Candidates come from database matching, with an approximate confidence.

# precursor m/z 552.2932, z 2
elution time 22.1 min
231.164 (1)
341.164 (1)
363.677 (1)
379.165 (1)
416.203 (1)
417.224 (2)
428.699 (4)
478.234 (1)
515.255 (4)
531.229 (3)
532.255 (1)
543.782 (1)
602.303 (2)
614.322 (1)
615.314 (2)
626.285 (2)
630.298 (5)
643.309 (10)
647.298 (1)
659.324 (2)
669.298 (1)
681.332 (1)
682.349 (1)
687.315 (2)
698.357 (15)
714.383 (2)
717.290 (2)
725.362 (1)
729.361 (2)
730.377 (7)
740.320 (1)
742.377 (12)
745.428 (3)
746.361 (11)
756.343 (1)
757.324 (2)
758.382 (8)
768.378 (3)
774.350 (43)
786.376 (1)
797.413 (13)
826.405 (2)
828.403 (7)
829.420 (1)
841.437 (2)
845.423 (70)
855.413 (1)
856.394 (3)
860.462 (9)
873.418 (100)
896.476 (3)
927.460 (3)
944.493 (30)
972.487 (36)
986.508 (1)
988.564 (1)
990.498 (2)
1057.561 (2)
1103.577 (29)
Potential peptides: {"DKDRQMVVL": 0.99}
Molecular formula: C46H82N14O15S; Calculated monoisotopic mass: 1102.5805 Da; Mass error: -7.8 ppm; Intensity explained: 77%; Bond coverage: 8 of 8; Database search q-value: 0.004
Interpreted peaks:
231.164 (1) y2
341.164 (1) ?
363.677 (1) ?
379.165 (1) b6-17(2+)
416.203 (1) RQM internal
417.224 (2) ?
428.699 (4) b7-17(2+)
478.234 (1) b8-17(2+)
515.255 (4) b4
531.229 (3) DRQM internal
532.255 (1) ?
543.782 (1) parent-17(2+)
602.303 (2) ?
614.322 (1) ?
615.314 (2) a5
626.285 (2) b5-17
630.298 (5) ?
643.309 (10) b5
647.298 (1) ?
659.324 (2) ?
669.298 (1) ?
681.332 (1) ?
682.349 (1) ?
687.315 (2) ?
698.357 (15) ?
714.383 (2) ?
717.290 (2) ?
725.362 (1) ?
729.361 (2) ?
730.377 (7) ?
740.320 (1) ?
742.377 (12) ?
745.428 (3) y6
746.361 (11) a6
756.343 (1) b6-18
757.324 (2) b6-17
758.382 (8) ?
768.378 (3) ?
774.350 (43) b6
786.376 (1) ?
797.413 (13) ?
826.405 (2) ?
828.403 (7) ?
829.420 (1) ?
841.437 (2) ?
845.423 (70) a7
855.413 (1) b7-18
856.394 (3) b7-17
860.462 (9) y7
873.418 (100) b7
896.476 (3) ?
927.460 (3) ?
944.493 (30) a8
972.487 (36) b8
986.508 (1) ?
988.564 (1) y8
990.498 (2) ?
1057.561 (2) ?
1103.577 (29) parent

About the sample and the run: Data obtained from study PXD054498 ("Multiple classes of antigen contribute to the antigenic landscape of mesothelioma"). Sampled organism(s): Homo sapiens. The sample: material: pleural effusion cells; clinical group: epithelioid malignant pleural mesothelioma; extract: HLA class I peptides (W6/32 immunoprecipitation). No enzymatic digestion preceded the measurement of these peptides. Analysis was carried out on Bruker Daltonics timsTOF series.